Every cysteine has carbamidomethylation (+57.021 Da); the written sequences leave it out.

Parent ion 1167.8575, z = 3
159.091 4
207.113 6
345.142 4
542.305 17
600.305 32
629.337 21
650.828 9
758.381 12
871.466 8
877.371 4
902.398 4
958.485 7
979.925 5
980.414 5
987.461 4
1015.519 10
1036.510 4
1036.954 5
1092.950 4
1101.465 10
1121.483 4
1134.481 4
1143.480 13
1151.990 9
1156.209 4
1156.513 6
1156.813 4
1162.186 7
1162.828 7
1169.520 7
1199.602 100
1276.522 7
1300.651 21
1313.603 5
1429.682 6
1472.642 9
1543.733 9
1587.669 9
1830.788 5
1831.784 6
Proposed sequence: SFADENNVFHDPVDGWQNETPSGSLESPAQAR (prob. 0.90)
Modified residues: none
Elemental formula: C150H217N43O55
Monoisotopic mass: 3500.5505 Da
Precursor mass error: +0.0 ppm
Intensity explained: 86%
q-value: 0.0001
Residues whose order the peaks leave open: S1-V8, F9-D11, P12-V13, G15-W16, P21-S22, P28-R32
Peak assignments:
159.091 4 imm. W
207.113 6 a2
345.142 4 int. NET
542.305 17 y5
600.305 32 y12++
629.337 21 y6
650.828 9 y13++
758.381 12 y7
871.466 8 y8
877.371 4 b8
902.398 4 none
958.485 7 y9
979.925 5 b17++
980.414 5 none
987.461 4 none
1015.519 10 y10
1036.510 4 none
1036.954 5 b18++
1092.950 4 b19-NH3++
1101.465 10 b19++
1121.483 4 none
1134.481 4 none
1143.480 13 b10-H2O
1151.990 9 b20++
1156.209 4 none
1156.513 6 none
1156.813 4 none
1162.186 7 p-NH3+++
1162.828 7 none
1169.520 7 none
1199.602 100 y12
1276.522 7 b11
1300.651 21 y13
1313.603 5 none
1429.682 6 y14
1472.642 9 b13
1543.733 9 y15
1587.669 9 b14
1830.788 5 b16
1831.784 6 b16 13C

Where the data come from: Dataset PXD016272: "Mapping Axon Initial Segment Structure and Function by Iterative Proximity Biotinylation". The origin of the sample is Rattus norvegicus. Biotin-treated DIV14 neurons expressing BirA* fusions; streptavidin bead capture, on-bead reduction, alkylation and trypsin digestion, C18 ZipTip cleanup; nanoLC on 15-cm EasySpray C18, 90-min gradient, Q Exactive Plus data-dependent top-10 HCD, spectral counting. Sample details: strain: Sprague-Dawley; material: primary hippocampal neurons; extract: streptavidin pull-down of biotinylated proteins. Proteins were digested with trypsin. Precursors were fragmented using HCD.